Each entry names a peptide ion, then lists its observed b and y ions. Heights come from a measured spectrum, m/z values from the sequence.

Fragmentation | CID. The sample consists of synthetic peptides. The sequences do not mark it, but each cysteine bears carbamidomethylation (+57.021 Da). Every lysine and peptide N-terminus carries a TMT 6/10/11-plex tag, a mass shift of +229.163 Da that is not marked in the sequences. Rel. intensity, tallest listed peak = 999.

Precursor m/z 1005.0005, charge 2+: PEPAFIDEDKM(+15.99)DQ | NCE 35
456.27	400	b2
766.40	200	y4
771.42	133	b5
800.93	67	b10^2+
884.51	67	b6
931.97	999	b12^2+
1128.58	200	b8
1243.60	333	b9
1553.74	133	y11

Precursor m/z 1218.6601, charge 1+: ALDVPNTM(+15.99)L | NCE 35
414.29	60	b2
529.32	899	b3
591.28	130	y5
628.39	999	b4
690.35	70	y6
725.44	30	b5
839.48	80	b6
918.46	20	y8
940.53	140	b7
1087.57	180	b8

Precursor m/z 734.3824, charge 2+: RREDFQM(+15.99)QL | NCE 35
260.16	14	y2
386.27	56	b1
393.72	127	b4^2+
407.20	127	y3
531.29	84	b6^2+
535.25	14	y4
542.37	310	b2
604.81	70	b7^2+
668.84	267	b8^2+
671.42	70	b3
682.32	338	y5
786.44	999	b4
797.35	28	y6
933.51	28	b5
1082.49	42	y8

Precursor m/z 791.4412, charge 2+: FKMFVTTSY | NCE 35
269.11	40	y2
370.16	10	y3
377.24	40	b1
471.21	20	y4
506.81	460	b4^2+
556.34	919	b5^2+
570.28	10	y5
606.86	539	b6^2+
657.39	589	b7^2+
700.90	999	b8^2+
717.35	10	y6
734.50	70	b2
865.54	70	b3
1012.61	150	b4
1111.67	270	b5
1205.64	50	y8
1212.72	110	b6
1313.77	20	b7

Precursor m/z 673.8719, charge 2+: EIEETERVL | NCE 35
231.17	30	y2
359.21	170	b1
387.27	160	y3
472.30	120	b2
516.31	40	y4
558.79	480	b7^2+
601.34	240	b3
608.32	320	b8^2+
617.36	999	y5
730.38	290	b4
746.40	140	y6
831.43	100	b5
875.45	100	y7
960.47	190	b6
988.53	150	y8